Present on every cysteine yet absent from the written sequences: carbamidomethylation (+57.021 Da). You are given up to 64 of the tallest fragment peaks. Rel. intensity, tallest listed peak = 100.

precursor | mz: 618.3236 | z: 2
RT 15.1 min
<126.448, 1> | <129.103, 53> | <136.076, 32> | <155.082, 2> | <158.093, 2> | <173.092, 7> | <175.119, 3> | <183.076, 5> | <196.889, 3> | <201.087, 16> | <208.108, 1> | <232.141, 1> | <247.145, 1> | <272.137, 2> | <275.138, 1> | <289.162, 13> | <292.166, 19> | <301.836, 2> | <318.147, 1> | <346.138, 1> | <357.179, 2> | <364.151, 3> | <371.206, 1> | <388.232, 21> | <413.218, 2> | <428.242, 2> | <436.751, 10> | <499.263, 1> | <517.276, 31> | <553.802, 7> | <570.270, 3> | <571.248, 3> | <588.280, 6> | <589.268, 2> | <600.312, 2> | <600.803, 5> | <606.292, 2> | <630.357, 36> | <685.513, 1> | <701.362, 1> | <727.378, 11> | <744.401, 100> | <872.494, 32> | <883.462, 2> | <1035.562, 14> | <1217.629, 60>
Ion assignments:
175.119  y1 +R
232.141  y2 +G
289.162  y3 +G
388.232  y4 +V
517.276  y5 +E
630.357  y6 +L
744.401  y7 +N
872.494  y8 +K
436.751  y8^2
1035.562  y9 +Y
553.802  y10^2 +A
201.087  b2 +EA
364.151  b3 +Y
606.292  b5 +KN
158.093  y1-NH3
272.137  y3-NH3
371.206  y4-NH3
499.263  y5-H2O
727.378  y7-NH3
428.242  y8-NH3^2
183.076  b2-H2O
346.138  b3-H2O
588.280  b5-H2O
589.268  b5-NH3
701.362  b6-H2O
173.092  a2
292.166  int. YK
357.179  int. NLE
136.076  imm. Y
What it could be:
* EAYKNLEVGGR [firm]
Formula: C53H86N16O18
Precursor mass error: +1.7 ppm
Intensity explained: 73%
Backbone bonds with an ion: 10 of 10
Residues the ladder does not order: none

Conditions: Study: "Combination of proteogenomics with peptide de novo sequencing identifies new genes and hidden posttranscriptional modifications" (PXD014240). Organism(s): Sordaria macrospora. The protease used was trypsin.